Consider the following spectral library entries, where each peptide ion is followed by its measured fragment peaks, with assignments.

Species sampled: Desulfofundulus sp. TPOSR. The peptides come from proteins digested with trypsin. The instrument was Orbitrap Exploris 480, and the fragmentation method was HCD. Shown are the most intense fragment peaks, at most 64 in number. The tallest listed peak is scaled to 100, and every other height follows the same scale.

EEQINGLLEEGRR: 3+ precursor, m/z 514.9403
101.071 / 23 immonium Q; 102.055 / 22 a1; 110.072 / 7; 120.082 / 10; 129.103 / 58
136.077 / 9; 141.067 / 6; 143.119 / 6; 147.114 / 6; 159.078 / 29 int. EG-CO
175.120 / 25 y1; 183.150 / 7; 187.072 / 6 int. EG; 195.079 / 9; 197.130 / 8
213.089 / 8; 215.140 / 7; 226.156 / 7; 227.105 / 9; 231.099 / 11 a2
237.166 / 6; 241.084 / 17 b2-H2O; 293.708 / 6; 364.704 / 9; 369.142 / 26 b3-H2O
374.254 / 16; 375.242 / 8; 380.211 / 9 y6^2+; 422.905 / 10; 429.759 / 8
436.754 / 6 y7^2+; 465.264 / 44 y8^2+; 468.028 / 26; 468.282 / 9; 473.321 / 25
485.279 / 10; 504.281 / 9; 505.277 / 10; 522.286 / 100 y9^2+; 523.299 / 14
527.772 / 10; 560.645 / 7; 578.828 / 59 y10^2+; 586.411 / 14; 616.383 / 14
623.369 / 7; 623.708 / 25; 625.842 / 6; 633.855 / 6 y11-H2O^2+; 634.345 / 30 y11-NH3^2+
642.860 / 44 y11^2+; 644.319 / 7; 646.336 / 6 y5; 671.872 / 7; 707.382 / 8 y12^2+
715.447 / 10; 742.397 / 8; 745.427 / 19; 756.392 / 12; 827.438 / 9
858.514 / 12; 956.474 / 23; 997.514 / 11; 998.497 / 9
Estimated confidence: 90%

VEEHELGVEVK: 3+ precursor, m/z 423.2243
102.055 / 20 immonium E; 110.072 / 20 immonium H; 120.082 / 5; 129.103 / 33 y1-H2O; 130.087 / 20 y1-NH3
147.077 / 7; 147.113 / 38 y1; 175.120 / 12; 183.115 / 12; 201.124 / 100 a2
221.104 / 5; 229.120 / 24 b2; 244.166 / 36; 246.183 / 36 y2; 249.100 / 7 int. EH-H2O
267.110 / 15 int. EH; 276.169 / 6; 286.141 / 6 int. GVE; 288.205 / 19; 343.162 / 5
355.195 / 7; 357.216 / 10 y3-H2O; 368.143 / 7; 373.733 / 25; 375.234 / 14
378.142 / 12 int. EEH-H2O; 396.153 / 15 int. EEH; 403.232 / 4; 455.756 / 32 y8^2+; 495.221 / 6 b4
504.269 / 15; 507.187 / 13; 511.271 / 9 y9-H2O^2+; 520.277 / 7 y9^2+; 525.196 / 11 int. EEHE
531.315 / 33 y5; 566.787 / 5; 567.283 / 8; 575.240 / 6; 575.801 / 30
584.241 / 87; 601.265 / 12; 616.347 / 19; 618.294 / 46; 620.274 / 8
624.269 / 8 b5; 638.279 / 7; 644.400 / 20 y6; 649.409 / 7; 664.197 / 5
665.327 / 9; 672.386 / 5; 677.292 / 5; 695.304 / 8; 700.387 / 5
731.370 / 30; 746.455 / 7; 773.443 / 25 y7; 776.365 / 8 b7-H2O; 793.250 / 5
794.378 / 18 b7; 905.406 / 10; 910.500 / 7 y8; 923.420 / 15
Estimated confidence: 99%

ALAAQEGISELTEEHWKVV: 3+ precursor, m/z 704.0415
101.071 / 13 immonium Q; 102.055 / 6 immonium E; 115.087 / 8 int. AA-CO; 129.103 / 23; 143.082 / 12 int. AA
143.118 / 7; 157.134 / 100 a2; 185.129 / 75 b2; 200.104 / 16 int. AQ; 211.145 / 5
217.083 / 6 int. SE; 217.156 / 6 y2; 256.167 / 43 b3; 258.110 / 9 int. QE; 271.142 / 11 int. AAQ
315.131 / 6 int. QEG; 315.183 / 5 int. WK; 327.205 / 9 b4; 329.147 / 6 int. AQE; 345.251 / 11 y3
383.197 / 8; 400.178 / 5; 411.188 / 5; 457.204 / 6; 531.332 / 8 y4
570.291 / 5; 589.301 / 6; 658.100 / 7; 658.349 / 6; 668.390 / 9 y5
678.849 / 12 y11^2+; 763.902 / 12 y13^2+; 769.889 / 5; 782.432 / 6; 797.437 / 7 y6
808.429 / 8; 809.417 / 6; 811.381 / 11; 819.412 / 6 y14-H2O^2+; 825.400 / 5
828.420 / 13 y14^2+; 834.425 / 8; 846.953 / 6; 847.457 / 7; 883.454 / 10 y15-H2O^2+
883.943 / 16 y15-NH3^2+; 884.930 / 5; 892.451 / 9 y15^2+; 910.447 / 7; 924.465 / 6
926.475 / 9 y7; 927.967 / 9 y16^2+; 928.470 / 13 y16^2+ 13C; 963.492 / 14 y17^2+; 978.529 / 6
1012.438 / 6; 1027.526 / 19 y8; 1140.579 / 20; 1239.607 / 6; 1269.657 / 8 y10
1356.687 / 26 y11; 1358.674 / 6; 1526.796 / 7 y13; 1527.786 / 7 y13 13C
Estimated confidence: 90%

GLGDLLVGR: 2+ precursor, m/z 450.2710
120.081 / 2; 132.102 / 2; 143.104 / 2; 143.106 / 1; 143.119 / 76 a2
143.133 / 2; 158.093 / 2 y1-NH3; 171.114 / 21 b2; 171.130 / 2; 172.119 / 1 b2 13C
175.121 / 4 y1; 199.184 / 1 int. LL-CO; 215.116 / 1 y2-NH3; 227.178 / 2 int. LL; 228.136 / 4 b3
232.141 / 11 y2; 286.140 / 6 int. LGD; 297.159 / 1; 314.182 / 3 y3-NH3; 325.152 / 2 b4-H2O
331.211 / 17 y3; 343.164 / 4 b4; 399.228 / 3 int. LGDL; 410.241 / 2; 426.754 / 2
428.255 / 4 a5; 441.266 / 10 prec-H2O^2+; 444.296 / 28 y4; 456.248 / 3 b5; 498.296 / 1
557.380 / 31 y5; 557.482 / 2; 600.378 / 1; 672.409 / 13 y6; 711.414 / 2 y7-H2O
729.429 / 100 y7; 761.043 / 1
Estimated confidence: 99%

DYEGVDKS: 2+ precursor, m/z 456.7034
102.056 / 3 immonium E; 106.051 / 2 y1; 110.072 / 4; 120.082 / 1; 129.103 / 33
136.076 / 15 immonium Y; 146.062 / 1; 147.114 / 1; 149.072 / 1; 175.120 / 4
187.073 / 2 int. EG; 191.084 / 3; 197.620 / 1; 206.083 / 2; 211.619 / 2
226.120 / 12; 233.093 / 5; 234.146 / 11 y2; 240.137 / 3; 244.131 / 17 y5-H2O^2+
244.166 / 2; 251.077 / 1; 251.104 / 100 a2; 253.138 / 2 y5^2+; 255.147 / 3
261.089 / 3 b2-H2O; 262.143 / 2; 268.132 / 1 int. EGV-H2O; 279.099 / 14 b2; 286.142 / 1 int. EGV
293.115 / 2 int. YE; 326.665 / 1; 331.163 / 2 y3-H2O; 337.155 / 1; 349.174 / 11 y3
359.243 / 3; 362.184 / 2; 363.728 / 3; 383.161 / 2; 400.222 / 2 int. GVDK
401.170 / 3 int. EGVD; 407.239 / 2; 408.141 / 2 b3; 422.229 / 2; 442.773 / 2
448.246 / 4 y4; 448.731 / 4; 465.164 / 1 b4; 474.271 / 1; 487.257 / 3 y5-H2O
493.246 / 2; 505.264 / 22 y5; 511.257 / 1; 529.264 / 3; 563.778 / 7
573.343 / 2; 598.290 / 2; 616.295 / 11 y6-H2O; 634.307 / 26 y6; 644.380 / 3
670.366 / 2; 715.417 / 3; 784.432 / 1; 813.466 / 2
Estimated confidence: 99%